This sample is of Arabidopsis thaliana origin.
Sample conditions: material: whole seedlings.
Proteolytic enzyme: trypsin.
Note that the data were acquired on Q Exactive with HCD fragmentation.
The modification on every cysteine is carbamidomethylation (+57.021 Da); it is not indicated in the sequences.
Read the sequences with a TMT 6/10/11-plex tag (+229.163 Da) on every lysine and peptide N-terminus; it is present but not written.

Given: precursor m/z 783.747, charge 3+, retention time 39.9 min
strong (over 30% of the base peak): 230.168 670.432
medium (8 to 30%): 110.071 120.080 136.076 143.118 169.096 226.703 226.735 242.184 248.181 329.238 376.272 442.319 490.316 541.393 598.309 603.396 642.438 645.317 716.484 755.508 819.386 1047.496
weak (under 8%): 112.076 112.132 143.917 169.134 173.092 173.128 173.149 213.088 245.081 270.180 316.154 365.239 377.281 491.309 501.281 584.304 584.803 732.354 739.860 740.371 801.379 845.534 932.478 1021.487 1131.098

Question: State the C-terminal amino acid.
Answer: Lysine, K.

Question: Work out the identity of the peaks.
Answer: y1 +K 376.272, y2 +N 490.316, y3 +L 603.396, y4 +L 716.484, y5 +E 845.534, b4 645.317, b5 +S 732.354, b6 +S 819.386, b7 +L 932.478, b8 +D 1047.496, b6-18 801.379, int SLD 316.154, whole tag 230.168, y1 13C 377.281

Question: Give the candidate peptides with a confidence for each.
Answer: GN(+0.98)GWSSLDETNLELLNK
Chance of being right: 0.95
Alternatives: none

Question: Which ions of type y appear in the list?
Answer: y1, y2, y3, y4 and y5.

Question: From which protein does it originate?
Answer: Mevalonate kinase (At5g27450, P46086), residues 171 to 187 (other genes whose proteins hold it: 1).